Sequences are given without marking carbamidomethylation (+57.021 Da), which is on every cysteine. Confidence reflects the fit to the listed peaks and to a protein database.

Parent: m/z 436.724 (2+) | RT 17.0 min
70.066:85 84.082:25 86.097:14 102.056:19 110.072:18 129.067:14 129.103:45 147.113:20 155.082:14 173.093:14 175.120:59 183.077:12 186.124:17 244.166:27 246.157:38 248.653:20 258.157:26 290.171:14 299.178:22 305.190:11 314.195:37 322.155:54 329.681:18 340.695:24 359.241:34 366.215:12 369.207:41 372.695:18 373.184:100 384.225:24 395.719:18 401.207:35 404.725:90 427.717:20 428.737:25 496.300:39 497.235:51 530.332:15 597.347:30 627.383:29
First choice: AGM[Oxidation]THIAR [very strong]
Mods: oxidation on M3; Formula: C35H61N13O11S; Bonds covered: 7 of 7; Source protein: Ribosomal protein L3 (Esi_0110_0046, D7FHR5); Observed mass: 871.433 Da; Stretches of unproven order: none
Ions assigned: imm(L/I) = 86.097, imm(H) = 110.072, b2 = 129.067, y1 = 175.120, y2 = 246.157, y4^2 = 248.653, y5-18^2 = 290.171, y5^2 = 299.178, y6-64^2 = 340.695, y3 = 359.241, y7-64^2 = 369.207, y6^2 = 372.695, y7^2 = 401.207, p-64^2 = 404.725, p-18^2 = 427.717, y4 = 496.300, y5 = 597.347

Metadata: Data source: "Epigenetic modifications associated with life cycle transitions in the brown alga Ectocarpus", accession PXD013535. Sample species: Ectocarpus siliculosus. Digestion: trypsin. The mass spectrometer used was Q Exactive HF-X, with HCD as the fragmentation method.